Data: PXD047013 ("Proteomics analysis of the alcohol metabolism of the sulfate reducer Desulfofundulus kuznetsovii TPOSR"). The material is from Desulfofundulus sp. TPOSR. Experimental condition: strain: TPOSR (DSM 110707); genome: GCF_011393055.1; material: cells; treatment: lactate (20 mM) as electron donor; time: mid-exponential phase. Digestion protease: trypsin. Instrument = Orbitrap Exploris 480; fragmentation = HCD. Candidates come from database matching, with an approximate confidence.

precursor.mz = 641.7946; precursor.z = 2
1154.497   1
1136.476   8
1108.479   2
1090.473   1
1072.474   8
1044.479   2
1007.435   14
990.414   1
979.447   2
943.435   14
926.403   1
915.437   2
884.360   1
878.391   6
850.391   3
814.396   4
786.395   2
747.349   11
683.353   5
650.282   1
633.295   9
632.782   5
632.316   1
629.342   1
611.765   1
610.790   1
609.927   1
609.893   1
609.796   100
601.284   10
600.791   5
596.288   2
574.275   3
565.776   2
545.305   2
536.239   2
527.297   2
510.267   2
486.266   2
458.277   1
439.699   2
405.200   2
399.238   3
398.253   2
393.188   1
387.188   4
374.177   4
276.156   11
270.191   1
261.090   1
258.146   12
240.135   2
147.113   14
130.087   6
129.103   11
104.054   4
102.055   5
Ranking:
  RIESM(+15.99)NMEEK, probability 0.99
Chemical formula: C50H87N15O20S2; Calculated mass: 1281.5693 Da; Error: +4.1 ppm; Explained intensity: 82%; Bond coverage: 8 of 9; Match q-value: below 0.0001; Neutral mass: 1281.575 Da
Annotated peaks: [(102.055, "Imm-E"), (104.054, "Imm-M"), (129.103, "y_1-18"), (130.087, "y_1-17"), (147.113, "y_1"), (258.146, "y_2-18"), (270.191, "b_2"), (276.156, "y_2"), (374.177, "b_6^2"), (387.188, "y_3-18"), (399.238, "b_3"), (405.200, "y_3"), (439.699, "b_7^2"), (458.277, "a_4"), (486.266, "b_4"), (536.239, "y_4"), (609.796, "precursor-64^2"), (632.782, "precursor-18^2"), (650.282, "y_5"), (683.353, "b_6-64"), (747.349, "b_6"), (814.396, "b_7-64"), (850.391, "a_7"), (878.391, "b_7"), (884.360, "y_7"), (943.435, "b_8-64"), (990.414, "b_8-17"), (1007.435, "b_8"), (1072.474, "b_9-64"), (1108.479, "y_9-18"), (1136.476, "b_9")]